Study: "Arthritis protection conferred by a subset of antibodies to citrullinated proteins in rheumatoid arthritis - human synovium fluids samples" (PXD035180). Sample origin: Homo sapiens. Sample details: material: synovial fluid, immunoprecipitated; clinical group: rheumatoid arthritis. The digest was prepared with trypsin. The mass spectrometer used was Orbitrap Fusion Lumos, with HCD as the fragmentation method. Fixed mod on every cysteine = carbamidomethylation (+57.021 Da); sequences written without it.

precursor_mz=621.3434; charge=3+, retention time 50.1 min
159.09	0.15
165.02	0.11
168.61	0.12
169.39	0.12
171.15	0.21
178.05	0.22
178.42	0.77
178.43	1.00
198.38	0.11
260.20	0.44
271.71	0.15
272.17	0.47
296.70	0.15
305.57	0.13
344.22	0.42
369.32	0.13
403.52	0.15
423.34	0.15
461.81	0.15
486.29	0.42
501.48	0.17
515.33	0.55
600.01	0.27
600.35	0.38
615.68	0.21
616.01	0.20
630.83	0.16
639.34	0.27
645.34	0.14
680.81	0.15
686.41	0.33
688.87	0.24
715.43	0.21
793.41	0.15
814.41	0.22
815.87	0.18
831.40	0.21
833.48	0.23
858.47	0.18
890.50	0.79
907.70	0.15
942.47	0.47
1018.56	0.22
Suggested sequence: RM[Oxidation]KALVEQGFTVPEIK [almost certain, 99%]
PTMs: oxidation on M2
Elemental formula: C83H140N22O24S
Precursor mass error: -2.6 ppm
Explained intensity: 38%
Bonds covered: 9 of 15
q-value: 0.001
Source protein: Apolipoprotein B-100 (APOB, P04114)
Protein's organism: Homo sapiens
Precursor neutral mass: 1861.008 Da
Matched peaks: 260.20 [y2] | 486.29 [y4] | 600.01 [p-64^3+] | 600.35 [p-64^3+ M+1] | 615.68 [p-17^3+] | 630.83 [b11-17^2+] | 639.34 [b11^2+] | 686.41 [y6] | 688.87 [b12^2+] | 715.43 [b6] | 793.41 [b14-17^2+] | 833.48 [y7] | 858.47 [b15^2+] | 890.50 [y8] | 1018.56 [y9]